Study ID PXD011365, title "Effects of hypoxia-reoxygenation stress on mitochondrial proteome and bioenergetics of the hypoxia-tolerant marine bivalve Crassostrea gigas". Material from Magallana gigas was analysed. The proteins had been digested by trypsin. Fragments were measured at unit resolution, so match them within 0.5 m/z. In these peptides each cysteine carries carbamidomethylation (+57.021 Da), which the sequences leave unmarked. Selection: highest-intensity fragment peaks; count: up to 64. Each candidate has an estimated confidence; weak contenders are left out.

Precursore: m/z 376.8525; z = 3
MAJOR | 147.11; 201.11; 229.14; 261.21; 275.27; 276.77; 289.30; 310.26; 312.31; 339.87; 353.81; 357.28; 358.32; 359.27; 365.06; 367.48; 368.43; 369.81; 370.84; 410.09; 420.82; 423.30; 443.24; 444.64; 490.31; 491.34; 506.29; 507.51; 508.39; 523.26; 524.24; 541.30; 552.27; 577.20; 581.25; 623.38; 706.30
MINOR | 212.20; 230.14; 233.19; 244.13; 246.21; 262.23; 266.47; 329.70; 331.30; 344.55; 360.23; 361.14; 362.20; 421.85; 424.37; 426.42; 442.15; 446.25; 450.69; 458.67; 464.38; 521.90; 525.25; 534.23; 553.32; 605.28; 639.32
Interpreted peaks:
y1: 147.11
y2: 310.26
y3: 423.30
y4: 552.27
y4++: 276.77
y5: 623.38
y5++: 312.31
y7++: 443.24
b2: 244.13
b4: 506.29
b5: 577.20
b5++: 289.30
b6: 706.30
b6++: 353.81
y3 M+1: 424.37
y4 M+1: 553.32
ID: DKMMAEIYK - 99%
PTMs: none
Formula: C49H81N11O15S2
Mass error: +0.1 ppm
Share of listed intensity explained: 29%
Stretches of unproven order: D1-K2